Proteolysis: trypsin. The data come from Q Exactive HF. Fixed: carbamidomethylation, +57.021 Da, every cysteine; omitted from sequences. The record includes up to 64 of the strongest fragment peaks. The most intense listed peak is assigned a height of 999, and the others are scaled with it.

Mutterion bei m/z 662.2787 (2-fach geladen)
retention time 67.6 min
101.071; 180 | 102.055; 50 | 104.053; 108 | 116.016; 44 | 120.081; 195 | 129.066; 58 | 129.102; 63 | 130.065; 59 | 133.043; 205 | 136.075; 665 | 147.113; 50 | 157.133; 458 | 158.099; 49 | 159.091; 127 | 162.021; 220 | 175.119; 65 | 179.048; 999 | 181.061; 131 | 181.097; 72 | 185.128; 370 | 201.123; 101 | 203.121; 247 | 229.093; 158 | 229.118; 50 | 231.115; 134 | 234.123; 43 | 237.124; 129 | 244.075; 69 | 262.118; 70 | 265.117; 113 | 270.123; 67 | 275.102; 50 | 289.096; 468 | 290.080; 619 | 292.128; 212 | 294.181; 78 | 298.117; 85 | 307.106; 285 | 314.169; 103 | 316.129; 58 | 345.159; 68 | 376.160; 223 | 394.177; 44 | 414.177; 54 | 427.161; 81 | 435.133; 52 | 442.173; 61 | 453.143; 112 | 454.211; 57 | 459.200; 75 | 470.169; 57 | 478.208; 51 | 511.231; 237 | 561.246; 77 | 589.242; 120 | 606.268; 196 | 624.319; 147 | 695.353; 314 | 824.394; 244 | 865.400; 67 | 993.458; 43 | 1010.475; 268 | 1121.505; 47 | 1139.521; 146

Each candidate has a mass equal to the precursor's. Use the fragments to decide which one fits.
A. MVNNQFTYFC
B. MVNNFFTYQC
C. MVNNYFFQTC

Best fit: B
The b and y ions that match come to 4 for A, 7 for B and 4 for C.

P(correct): 99%
Assignments: immonium Q = 101.071, immonium M = 104.053, immonium F = 120.081, immonium C(cam) = 133.043, immonium Y = 136.075, y1 = 179.048, a2 = 203.121, b2 = 231.115, y2-H2O = 289.096, y2-NH3 = 290.080, y2 = 307.106, b3 = 345.159, int. NNF = 376.160, b4-NH3 = 442.173, y3-NH3 = 453.143, b4 = 459.200, y3 = 470.169, b5-NH3 = 589.242, b5 = 606.268